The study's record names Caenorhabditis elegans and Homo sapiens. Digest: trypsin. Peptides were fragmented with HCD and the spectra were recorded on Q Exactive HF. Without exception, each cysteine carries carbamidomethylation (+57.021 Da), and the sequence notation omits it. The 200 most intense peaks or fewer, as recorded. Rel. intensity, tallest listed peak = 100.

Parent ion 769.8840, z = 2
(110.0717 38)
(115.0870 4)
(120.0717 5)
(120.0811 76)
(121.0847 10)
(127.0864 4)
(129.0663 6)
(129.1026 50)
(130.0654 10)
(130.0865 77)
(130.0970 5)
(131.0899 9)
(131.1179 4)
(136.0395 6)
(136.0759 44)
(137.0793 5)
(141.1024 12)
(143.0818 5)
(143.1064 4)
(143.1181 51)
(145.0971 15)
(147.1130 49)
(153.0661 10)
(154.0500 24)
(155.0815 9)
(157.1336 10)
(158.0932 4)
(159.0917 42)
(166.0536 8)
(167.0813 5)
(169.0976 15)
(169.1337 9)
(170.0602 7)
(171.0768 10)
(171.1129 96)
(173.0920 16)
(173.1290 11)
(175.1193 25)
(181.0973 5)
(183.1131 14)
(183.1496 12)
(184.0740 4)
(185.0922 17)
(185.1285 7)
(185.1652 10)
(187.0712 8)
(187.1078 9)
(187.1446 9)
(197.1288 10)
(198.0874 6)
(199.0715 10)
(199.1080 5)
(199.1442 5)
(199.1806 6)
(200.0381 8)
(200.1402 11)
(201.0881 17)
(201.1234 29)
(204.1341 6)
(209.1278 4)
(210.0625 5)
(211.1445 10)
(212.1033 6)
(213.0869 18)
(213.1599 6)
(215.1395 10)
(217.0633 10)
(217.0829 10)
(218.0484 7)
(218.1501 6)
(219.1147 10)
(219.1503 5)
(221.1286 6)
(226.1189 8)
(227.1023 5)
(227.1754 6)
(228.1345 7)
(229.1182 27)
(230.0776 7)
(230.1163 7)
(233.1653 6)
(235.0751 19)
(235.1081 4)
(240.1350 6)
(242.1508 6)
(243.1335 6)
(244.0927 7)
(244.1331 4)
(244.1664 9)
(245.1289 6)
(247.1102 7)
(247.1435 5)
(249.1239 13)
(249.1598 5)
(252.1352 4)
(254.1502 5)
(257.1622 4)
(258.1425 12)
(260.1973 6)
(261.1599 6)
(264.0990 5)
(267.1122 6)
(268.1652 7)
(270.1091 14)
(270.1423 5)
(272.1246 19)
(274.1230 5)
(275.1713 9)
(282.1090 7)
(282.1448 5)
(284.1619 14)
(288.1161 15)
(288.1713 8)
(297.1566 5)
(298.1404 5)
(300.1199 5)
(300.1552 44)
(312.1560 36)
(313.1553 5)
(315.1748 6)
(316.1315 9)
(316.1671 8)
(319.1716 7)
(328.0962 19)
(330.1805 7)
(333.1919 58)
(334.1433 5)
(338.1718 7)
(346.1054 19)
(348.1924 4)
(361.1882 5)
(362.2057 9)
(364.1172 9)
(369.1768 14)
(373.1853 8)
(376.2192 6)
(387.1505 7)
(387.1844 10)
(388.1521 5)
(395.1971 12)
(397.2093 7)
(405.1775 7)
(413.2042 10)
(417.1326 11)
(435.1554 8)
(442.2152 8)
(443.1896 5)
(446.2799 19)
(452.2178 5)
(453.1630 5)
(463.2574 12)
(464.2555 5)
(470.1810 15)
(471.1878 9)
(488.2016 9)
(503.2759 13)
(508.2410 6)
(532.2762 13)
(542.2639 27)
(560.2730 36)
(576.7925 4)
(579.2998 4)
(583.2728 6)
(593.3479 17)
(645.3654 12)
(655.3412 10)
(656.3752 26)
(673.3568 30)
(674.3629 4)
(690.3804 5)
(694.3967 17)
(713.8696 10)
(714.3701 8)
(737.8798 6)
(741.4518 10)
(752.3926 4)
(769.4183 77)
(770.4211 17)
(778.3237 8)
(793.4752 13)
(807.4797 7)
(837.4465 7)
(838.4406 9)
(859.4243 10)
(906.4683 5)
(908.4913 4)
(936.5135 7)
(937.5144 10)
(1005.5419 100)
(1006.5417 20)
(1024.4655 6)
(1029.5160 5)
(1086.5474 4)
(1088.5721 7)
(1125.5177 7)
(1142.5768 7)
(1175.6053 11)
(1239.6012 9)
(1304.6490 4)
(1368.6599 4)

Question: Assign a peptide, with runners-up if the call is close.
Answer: VAESM(ox)PDVTFIWK (99%)

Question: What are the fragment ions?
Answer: imm. F (120.0811), imm. F isotope (121.0847), y1-H2O (129.1026), y1-NH3 (130.0865), y1-NH3 isotope (131.0899), a2 (143.1181), y1 (147.1130), imm. W (159.0917), b2 (171.1129), b3-H2O (282.1448), b3 (300.1552), int(PDV) (312.1560), y2-NH3 (316.1671), int(VTF-H2O) (330.1805), y2 (333.1919), int(ESM(ox)-H2O) (346.1054), int(VTF) (348.1924), int(TFI) (362.2057), int(ESM(ox)) (364.1172), b4-H2O (369.1768), b4 (387.1844), int(PDVT) (413.2042), int(AESM(ox)) (435.1554), y3 (446.2799), y8(2+) (503.2759), int(PDVTF) (560.2730), y9(2+) (576.7925), y4 (593.3479), int(PDVTFI) (673.3568), int(PDVTFI) isotope (674.3629), y5 (694.3967), precursor-CH4SO(2+) (737.8798), y6 (793.4752), y7 (908.4913), y8 (1005.5419), y8 isotope (1006.5417), y9-CH4SO (1088.5721), b11-CH4SO (1142.5768), y10-CH4SO (1175.6053), y10 (1239.6012), y11-CH4SO (1304.6490), y11 (1368.6599)

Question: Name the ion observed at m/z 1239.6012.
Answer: m/z 1239.6012, ion y10, the last 10 residues (SMPDVTFIWK), charge 1+.

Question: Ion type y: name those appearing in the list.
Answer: y1, y2, y3, y4, y5, y6, y7, y8, y9, y10 and y11.

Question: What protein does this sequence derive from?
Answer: UDP-glucuronosyltransferase (ugt-22, Q9U3Q6, Caenorhabditis elegans), residues 329 to 341.